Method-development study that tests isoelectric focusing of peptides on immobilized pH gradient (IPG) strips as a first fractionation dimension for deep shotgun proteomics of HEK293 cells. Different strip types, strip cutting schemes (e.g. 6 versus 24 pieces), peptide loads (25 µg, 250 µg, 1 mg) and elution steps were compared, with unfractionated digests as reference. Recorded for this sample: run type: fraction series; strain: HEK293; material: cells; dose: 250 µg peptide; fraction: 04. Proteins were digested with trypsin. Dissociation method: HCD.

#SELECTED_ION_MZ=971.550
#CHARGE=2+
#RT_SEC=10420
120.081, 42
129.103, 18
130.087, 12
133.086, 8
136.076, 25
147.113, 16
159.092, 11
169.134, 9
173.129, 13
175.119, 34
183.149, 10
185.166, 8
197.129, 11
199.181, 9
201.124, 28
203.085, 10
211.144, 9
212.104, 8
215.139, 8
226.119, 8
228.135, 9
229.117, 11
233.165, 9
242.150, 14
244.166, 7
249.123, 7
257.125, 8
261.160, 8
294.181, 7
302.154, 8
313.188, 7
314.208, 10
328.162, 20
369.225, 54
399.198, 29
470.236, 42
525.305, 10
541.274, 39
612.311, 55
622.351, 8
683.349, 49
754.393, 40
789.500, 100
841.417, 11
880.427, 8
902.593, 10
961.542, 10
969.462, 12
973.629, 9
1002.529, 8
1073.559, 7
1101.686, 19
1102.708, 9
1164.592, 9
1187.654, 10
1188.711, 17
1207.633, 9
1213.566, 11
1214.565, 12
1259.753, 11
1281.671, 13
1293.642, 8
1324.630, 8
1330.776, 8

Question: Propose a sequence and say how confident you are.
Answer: [Carbamyl]-AAAAAAAAAASGAAIPPLIPPR (99%)

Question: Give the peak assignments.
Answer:
y7	789.500
b8	612.311
y3	369.225
b9	683.349
b6	470.236
b10	754.393
b7	541.274
y1	175.119
b5	399.198
b4	328.162
y11	1101.686
y12	1188.711
y13	1259.753
b11	841.417
y8	902.593
internal IP-CO	183.149
y9	973.629
internal IP	211.144
b12-H2O	880.427
b3	257.125
y14	1330.776
internal GAAI	313.188

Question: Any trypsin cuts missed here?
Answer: The peptide contains none.